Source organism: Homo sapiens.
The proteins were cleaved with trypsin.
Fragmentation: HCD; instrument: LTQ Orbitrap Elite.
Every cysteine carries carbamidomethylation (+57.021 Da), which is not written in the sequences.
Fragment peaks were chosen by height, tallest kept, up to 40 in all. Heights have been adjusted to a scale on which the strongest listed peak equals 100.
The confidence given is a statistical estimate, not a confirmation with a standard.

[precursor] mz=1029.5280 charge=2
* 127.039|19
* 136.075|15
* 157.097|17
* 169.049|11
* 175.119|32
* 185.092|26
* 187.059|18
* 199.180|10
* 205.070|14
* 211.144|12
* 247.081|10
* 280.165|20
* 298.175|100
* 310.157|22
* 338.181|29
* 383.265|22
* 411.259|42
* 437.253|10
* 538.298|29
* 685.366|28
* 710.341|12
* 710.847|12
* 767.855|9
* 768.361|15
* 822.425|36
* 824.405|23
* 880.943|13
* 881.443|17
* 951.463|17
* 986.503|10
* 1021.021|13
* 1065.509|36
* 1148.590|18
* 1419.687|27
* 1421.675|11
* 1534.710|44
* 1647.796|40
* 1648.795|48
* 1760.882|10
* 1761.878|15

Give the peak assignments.
m/z 175.12: y1
m/z 338.18: y2
m/z 437.25: y3
m/z 538.30: y4
m/z 685.37: y5
m/z 822.43: y6
m/z 951.46: y7
m/z 1065.51: y8
m/z 1419.69: y9
m/z 710.34: y9^2
m/z 1534.71: y10
m/z 767.86: y10^2
m/z 1647.80: y11
m/z 824.41: y11^2
m/z 1760.88: y12
m/z 880.94: y12^2
m/z 185.09: b2
m/z 298.18: b3
m/z 411.26: b4
m/z 280.17: b3-H2O
m/z 157.10: a2
m/z 383.27: a4
m/z 1021.02: p-NH3^2
m/z 211.14: int(PL)
m/z 136.08: Imm-Y
m/z 710.85: y9^2 13C
m/z 768.36: y10^2 13C
m/z 881.44: y12^2 13C
m/z 1648.80: y11 13C
m/z 1761.88: y12 13C

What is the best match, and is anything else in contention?
SPLIIDK[+226.0776]NEHFTVYR
Confidence: 90%

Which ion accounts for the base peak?
The ion observed at m/z 298.175 is b3. It represents the first 3 residues (SPL), charge 1+.

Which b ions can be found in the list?
b2, b3 and b4.

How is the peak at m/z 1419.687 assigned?
The ion y9 gives the peak at m/z 1419.687; it corresponds to the last 9 residues (KNEHFTVYR), charge 1+.

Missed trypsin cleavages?
The peptide contains none.